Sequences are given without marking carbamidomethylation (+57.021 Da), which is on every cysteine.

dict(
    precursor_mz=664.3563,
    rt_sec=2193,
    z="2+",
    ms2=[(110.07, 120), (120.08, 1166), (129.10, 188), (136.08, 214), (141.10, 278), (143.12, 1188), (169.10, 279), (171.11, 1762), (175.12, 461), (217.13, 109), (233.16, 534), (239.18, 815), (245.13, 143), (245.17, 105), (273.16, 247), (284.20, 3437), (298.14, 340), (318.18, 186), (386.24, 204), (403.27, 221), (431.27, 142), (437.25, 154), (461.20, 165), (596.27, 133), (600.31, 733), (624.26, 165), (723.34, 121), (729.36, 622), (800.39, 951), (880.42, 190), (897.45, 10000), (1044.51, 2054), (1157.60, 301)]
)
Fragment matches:
120.08,imm F
136.08,imm Y
141.10,internal PA-CO
143.12,a2+
169.10,internal PA
171.11,b2+
175.12,y1+
217.13,internal FP-CO
245.13,internal FP
284.20,b3+
298.14,internal PAE
403.27,a4+
431.27,b4+
437.25,y3+
461.20,internal PAEY
600.31,y4+
624.26,internal PAEYY
723.34,internal PAEYYV
729.36,y5+
800.39,y6+
880.42,y7-NH3+
897.45,y7+
1044.51,y8+
1157.60,y9+
Proposed peptide: GLLFPAEYYVR
Estimated probability: 99%
Mods: none; Formula: C65H94N14O16; Monoisotopic mass: 1326.6972 Da; Mass error: +0.6 ppm; Bond coverage: 8 of 10; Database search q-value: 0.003; From protein: Partner and localizer of BRCA2 (PALB2, Q86YC2); Position in protein: 401-411; Neutral mass: 1326.698 Da; Cleavage: one end was not made by the enzyme

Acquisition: Source species: Homo sapiens. Peptides were produced with trypsin as the protease. Instrument: Q Exactive; fragmentation: HCD.